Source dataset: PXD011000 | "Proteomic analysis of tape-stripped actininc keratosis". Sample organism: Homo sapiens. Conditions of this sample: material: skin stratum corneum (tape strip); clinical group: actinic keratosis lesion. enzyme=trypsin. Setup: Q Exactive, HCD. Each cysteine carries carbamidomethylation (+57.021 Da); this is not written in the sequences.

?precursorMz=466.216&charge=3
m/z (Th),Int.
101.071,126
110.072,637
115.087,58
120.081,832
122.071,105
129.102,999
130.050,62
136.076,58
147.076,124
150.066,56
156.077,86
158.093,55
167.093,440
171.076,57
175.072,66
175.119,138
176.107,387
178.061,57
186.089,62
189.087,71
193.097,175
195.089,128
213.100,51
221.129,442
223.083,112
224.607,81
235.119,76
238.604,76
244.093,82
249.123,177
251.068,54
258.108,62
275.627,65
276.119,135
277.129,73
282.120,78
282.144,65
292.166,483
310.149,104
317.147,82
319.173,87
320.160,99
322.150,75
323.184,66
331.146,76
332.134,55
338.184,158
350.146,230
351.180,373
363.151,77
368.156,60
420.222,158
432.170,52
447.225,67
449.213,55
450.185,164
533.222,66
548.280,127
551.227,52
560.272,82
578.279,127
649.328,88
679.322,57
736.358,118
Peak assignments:
- 175.119: y1 +R
- 319.173: y3 +GS
- 420.222: y4 +T
- 548.280: y5 +Q
- 649.328: y6 +T
- 736.358: y7 +S
- 195.089: b2 +GH
- 282.120: b3 +S
- 238.604: b5++ +GH
- 533.222: b6 +G
- 331.146: b7++ +Q
- 158.093: y1-NH3
- 258.108: b6-H2O++
- 167.093: a2
- 317.147: internal-QST
- 101.071: immonium Q
- 110.072: immonium H
Potential peptides:
* GHSGHGQSTQTGSR, 99%
Formula: C53H85N23O22
Theoretical neutral mass: 1395.6240 Da
Intensity explained: 26%
Backbone bonds with an ion: 10 of 13
Source protein: Filaggrin-2 (FLG2, Q5D862)
Protein positions: 1325-1338
Protein's organism: Homo sapiens
Order taken from the database: G1-H2, G4-H5, G12-S13